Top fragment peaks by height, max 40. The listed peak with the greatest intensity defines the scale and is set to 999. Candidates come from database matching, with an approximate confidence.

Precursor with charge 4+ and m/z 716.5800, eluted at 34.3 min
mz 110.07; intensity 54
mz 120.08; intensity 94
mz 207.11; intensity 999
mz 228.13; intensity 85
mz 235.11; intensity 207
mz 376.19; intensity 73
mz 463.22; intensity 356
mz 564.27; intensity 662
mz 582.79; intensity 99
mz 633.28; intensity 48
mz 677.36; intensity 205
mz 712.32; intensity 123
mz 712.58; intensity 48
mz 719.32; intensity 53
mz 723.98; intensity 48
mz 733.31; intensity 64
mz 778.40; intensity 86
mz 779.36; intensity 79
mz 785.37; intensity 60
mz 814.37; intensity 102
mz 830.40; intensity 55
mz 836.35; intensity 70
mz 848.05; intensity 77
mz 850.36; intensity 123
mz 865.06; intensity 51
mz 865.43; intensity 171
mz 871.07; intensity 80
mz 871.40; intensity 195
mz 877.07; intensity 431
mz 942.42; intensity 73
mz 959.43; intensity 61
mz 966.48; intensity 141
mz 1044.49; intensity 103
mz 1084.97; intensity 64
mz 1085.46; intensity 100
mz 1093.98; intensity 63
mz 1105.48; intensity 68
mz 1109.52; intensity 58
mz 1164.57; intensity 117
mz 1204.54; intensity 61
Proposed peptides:
* SFSTSHEGLEEDKDHPTTSTLTSSNR	high, 99%
Mass error: +0.2 ppm; Share of listed intensity explained: 82%; Backbone bonds with an ion: 15 of 25; Source protein: CD44 antigen (CD44, P16070); Neutral mass: 2862.291 Da
Assigned peaks: 376.19 y3 +SNR, 463.22 y4 +S, 564.27 y5 +T, 677.36 y6 +L, 778.40 y7 +T, 865.43 y8 +S, 966.48 y9 +T, 1164.57 y11 +PT, 582.79 y11++, 830.40 y15++, 959.43 y17++ +EE, 1044.49 y19++ +GL, 785.37 y21+++ +HE, 814.37 y22+++ +S, 848.05 y23+++ +T, 877.07 y24+++ +S, 235.11 b2 +SF, 850.36 b15++, 633.28 b17+++ +PT, 1093.98 b20++ +TST, 1084.97 b20-H2O++, 1085.46 b20-NH3++, 207.11 a2, 712.32 parent-NH3++++, 110.07 immonium H, 120.08 immonium F

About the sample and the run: The biological source of the sample is Homo sapiens. Acquired with HCD fragmentation.